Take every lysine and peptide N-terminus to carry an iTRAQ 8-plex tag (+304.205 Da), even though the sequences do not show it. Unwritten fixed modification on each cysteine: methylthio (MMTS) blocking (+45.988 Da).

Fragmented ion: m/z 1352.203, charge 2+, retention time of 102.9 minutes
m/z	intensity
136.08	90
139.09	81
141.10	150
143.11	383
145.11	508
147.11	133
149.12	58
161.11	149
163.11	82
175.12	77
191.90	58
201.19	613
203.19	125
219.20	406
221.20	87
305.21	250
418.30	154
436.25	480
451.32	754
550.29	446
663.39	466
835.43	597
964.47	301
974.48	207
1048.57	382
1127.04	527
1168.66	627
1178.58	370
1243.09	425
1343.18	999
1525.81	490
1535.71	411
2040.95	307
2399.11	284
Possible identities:
#1 MNLGDEVDLEDYVSRPDK | 0.90
PTMs: only the fixed ones
Matched intensity: 62%
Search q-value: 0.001
Observed mass: 2702.391 Da
Assigned peaks:
m/z 136.08: immonium Y
m/z 305.21: tag ion
m/z 436.25: b1
m/z 451.32: y1
m/z 550.29: b2
m/z 663.39: b3
m/z 835.43: b5
m/z 964.47: b6
m/z 1127.04: b17²⁺
m/z 1168.66: y7
m/z 1178.58: b8
m/z 1343.18: precursor-H2O²⁺
m/z 1525.81: y10
m/z 1535.71: b11
m/z 2040.95: b15

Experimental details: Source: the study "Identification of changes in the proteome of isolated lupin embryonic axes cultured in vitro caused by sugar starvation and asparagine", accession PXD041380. Organisms in this study: Lupinus albus and Lupinus mutabilis. Recorded for this sample: material: embryonic axes; time: 96 h in vitro culture; medium: Heller medium. Protease used: trypsin. Instrument: Q Exactive.